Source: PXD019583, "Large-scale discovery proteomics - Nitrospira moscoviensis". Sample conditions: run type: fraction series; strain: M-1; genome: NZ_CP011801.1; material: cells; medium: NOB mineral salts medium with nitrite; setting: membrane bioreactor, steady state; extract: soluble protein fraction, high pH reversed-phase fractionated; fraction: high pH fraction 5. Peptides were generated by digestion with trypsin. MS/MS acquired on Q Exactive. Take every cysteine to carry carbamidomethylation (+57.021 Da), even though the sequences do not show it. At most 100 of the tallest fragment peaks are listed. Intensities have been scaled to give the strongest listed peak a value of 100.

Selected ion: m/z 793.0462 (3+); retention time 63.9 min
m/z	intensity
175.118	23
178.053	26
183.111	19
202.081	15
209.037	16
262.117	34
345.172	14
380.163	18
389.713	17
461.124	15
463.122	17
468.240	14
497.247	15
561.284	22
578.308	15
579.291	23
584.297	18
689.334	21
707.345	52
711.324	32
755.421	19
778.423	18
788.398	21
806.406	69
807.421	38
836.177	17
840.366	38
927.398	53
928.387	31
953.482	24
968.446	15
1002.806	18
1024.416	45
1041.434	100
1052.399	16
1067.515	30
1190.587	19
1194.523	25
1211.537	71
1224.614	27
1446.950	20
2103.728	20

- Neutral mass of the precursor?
  The expression (m/z − 1.00728) × 3 evaluates to 2376.117 Da.

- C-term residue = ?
  Arginine, written R.

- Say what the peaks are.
  175.118 y(1) +R
711.324 y(5)
840.366 y(6) +E
927.398 y(7) +S
1041.434 y(8) +N
1211.537 y(10) +GI
579.291 b(5)
707.345 b(6) +Q
806.406 b(7) +V
953.482 b(8) +F
1067.515 b(9) +N
1024.416 y(8)-NH3
1194.523 y(10)-NH3
561.284 b(5)-H2O
689.334 b(6)-H2O
345.172 b(6)-H2O²⁺
788.398 b(7)-H2O
468.240 b(8)-H2O²⁺
778.423 a(7)
202.081 int NS
262.117 int FN
380.163 int HNQ

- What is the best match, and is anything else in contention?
  EVVHNQVFNVGINSENYQMR, 99%

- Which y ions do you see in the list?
  y1, y5, y6, y7, y8 and y10.

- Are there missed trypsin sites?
  No missed sites.

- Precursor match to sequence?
  The m/z calculates to 793.0500, so the error is -4.8 ppm.